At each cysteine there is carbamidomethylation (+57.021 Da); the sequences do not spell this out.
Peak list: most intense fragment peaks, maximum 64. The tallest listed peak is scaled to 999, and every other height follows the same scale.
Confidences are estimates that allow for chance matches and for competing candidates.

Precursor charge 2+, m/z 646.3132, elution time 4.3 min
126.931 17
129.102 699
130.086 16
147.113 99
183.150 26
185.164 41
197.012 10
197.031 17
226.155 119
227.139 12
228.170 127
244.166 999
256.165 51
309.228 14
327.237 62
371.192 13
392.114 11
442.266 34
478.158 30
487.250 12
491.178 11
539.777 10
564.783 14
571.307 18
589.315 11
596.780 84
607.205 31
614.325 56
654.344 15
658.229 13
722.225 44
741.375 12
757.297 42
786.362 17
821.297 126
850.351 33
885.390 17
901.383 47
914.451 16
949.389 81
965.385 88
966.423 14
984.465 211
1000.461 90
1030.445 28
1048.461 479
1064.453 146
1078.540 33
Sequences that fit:
* VKVDEM[Oxidation]SGADPK [almost certain, 99%]
Modified residues: oxidation on M6; Elemental formula: C53H90N14O21S; Precursor mass error: -0.6 ppm; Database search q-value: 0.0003; Protein: Thioredoxin-like protein 1 (Txnl1, A0A2B4RJS2); Residues: 89-100; Residues whose order the peaks leave open: M6-S7, G8-D10
Peak identities: 244.166 y2, 129.102 y1-H2O, 1048.461 b10, 984.465 b10-CH4SO, 1064.453 y10, 228.170 b2, 226.155 y2-H2O, 147.113 y1, 1000.461 y10-CH4SO, 965.385 y9, 596.780 y11++, 327.237 b3, 901.383 y9-CH4SO, 442.266 b4, 850.351 y8, 1030.445 b10-H2O, 571.307 b5, 786.362 y8-CH4SO, 130.086 y1-NH3, 654.344 b6-CH4SO, 564.783 y11-CH4SO++, 309.228 b3-H2O, 741.375 b7-CH4SO, 227.139 y2-NH3, 487.250 y5, 392.114 int(DEM[Oxidation]), 491.178 int(VDEM[Oxidation])

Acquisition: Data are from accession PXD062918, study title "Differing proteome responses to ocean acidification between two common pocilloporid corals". Sampled organism(s): Stylophora pistillata. Conditions of this sample: material: whole body tissue; treatment: seawater pCO2 ~940 ppm; time: 62 days; medium: seawater at 28 C; method: Q Exactive HF, label-free. Proteolysis: trypsin. Frag. method: HCD.